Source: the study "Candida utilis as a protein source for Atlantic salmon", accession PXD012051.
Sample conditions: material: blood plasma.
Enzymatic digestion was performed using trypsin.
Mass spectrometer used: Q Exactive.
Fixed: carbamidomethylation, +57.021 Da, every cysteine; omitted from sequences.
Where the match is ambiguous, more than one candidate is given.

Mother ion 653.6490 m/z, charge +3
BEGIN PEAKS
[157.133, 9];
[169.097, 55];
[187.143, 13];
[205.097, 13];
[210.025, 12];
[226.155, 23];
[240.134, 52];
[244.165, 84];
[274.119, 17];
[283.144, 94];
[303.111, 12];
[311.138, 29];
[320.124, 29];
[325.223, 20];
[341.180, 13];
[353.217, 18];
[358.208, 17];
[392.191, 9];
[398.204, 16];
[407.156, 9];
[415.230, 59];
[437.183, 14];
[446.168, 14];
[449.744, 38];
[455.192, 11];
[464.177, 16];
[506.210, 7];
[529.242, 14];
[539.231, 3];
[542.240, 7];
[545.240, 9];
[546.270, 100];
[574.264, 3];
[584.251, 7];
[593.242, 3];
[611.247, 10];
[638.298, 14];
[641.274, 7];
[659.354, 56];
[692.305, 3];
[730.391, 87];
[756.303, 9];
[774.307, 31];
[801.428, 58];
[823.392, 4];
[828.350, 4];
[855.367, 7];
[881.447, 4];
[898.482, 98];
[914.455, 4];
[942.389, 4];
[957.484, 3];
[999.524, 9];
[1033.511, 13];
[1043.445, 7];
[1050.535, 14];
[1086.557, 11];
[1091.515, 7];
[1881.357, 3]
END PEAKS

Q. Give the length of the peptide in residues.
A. 19 residues long.

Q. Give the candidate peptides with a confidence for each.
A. YFGSFGDVSTPAAIMGNPK
Probability: 99%

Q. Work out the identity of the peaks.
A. 244.165 y2; 358.208 y3; 415.230 y4; 546.270 y5; 659.354 y6; 730.391 y7; 801.428 y8; 898.482 y9; 449.744 y9²⁺; 999.524 y10; 1086.557 y11; 311.138 b2; 455.192 b4; 774.307 b7; 226.155 y2-H2O; 341.180 y3-NH3; 398.204 y4-NH3; 529.242 y5-NH3; 881.447 y9-NH3; 437.183 b4-H2O; 584.251 b5-H2O; 641.274 b6-H2O; 756.303 b7-H2O; 855.367 b8-H2O; 1043.445 b10-H2O; 283.144 a2; 169.097 int. PA; 205.097 int. FG; 240.134 int. PAA; 303.111 int. MGN; 320.124 int. FGD; 353.217 int. PAAI; 407.156 int. SFGD

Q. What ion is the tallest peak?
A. The peak at m/z 546.270 belongs to y5, i.e. the last 5 residues (MGNPK), charge 1+.

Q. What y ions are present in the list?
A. y2, y3, y4, y5, y6, y7, y8, y9, y10 and y11.